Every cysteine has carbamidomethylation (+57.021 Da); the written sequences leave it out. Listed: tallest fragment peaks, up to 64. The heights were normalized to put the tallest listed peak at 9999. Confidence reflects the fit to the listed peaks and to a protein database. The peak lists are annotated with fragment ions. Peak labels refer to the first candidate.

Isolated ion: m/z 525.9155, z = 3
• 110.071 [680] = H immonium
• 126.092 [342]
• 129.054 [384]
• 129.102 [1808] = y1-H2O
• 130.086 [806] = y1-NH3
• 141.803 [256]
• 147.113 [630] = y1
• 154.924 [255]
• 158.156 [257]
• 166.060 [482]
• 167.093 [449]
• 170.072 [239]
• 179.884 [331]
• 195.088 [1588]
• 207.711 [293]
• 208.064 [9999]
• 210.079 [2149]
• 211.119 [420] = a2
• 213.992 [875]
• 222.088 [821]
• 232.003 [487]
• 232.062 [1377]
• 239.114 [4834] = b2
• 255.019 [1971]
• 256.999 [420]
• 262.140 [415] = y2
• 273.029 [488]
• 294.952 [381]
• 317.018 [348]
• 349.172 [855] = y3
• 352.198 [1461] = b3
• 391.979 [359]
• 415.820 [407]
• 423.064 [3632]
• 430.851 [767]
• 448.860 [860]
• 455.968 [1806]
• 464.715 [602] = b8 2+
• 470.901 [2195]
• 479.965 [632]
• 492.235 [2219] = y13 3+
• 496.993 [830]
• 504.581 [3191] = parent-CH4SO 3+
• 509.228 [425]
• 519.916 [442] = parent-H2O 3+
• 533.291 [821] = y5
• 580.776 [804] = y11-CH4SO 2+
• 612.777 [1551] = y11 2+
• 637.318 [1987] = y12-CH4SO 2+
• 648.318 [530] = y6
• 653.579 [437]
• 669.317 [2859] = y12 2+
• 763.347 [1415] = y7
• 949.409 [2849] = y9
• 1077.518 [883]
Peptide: THIM[Oxidation]KGEDDALSDK
Conf.: 0.99
Mods: oxidation on M4
Formula: C64H106N18O26S
Share of listed intensity explained: 45%
Bonds covered: 10 of 13
Protein: Tribbles homolog 1 (TRIB1, Q96RU8)
Location: 229-242
Taxon: Homo sapiens
Neutral mass: 1574.725 Da
Order not shown by the fragments: M4-K5, G6-E7, A10-L11

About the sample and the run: The analysed material came from Homo sapiens. Fragmented by HCD.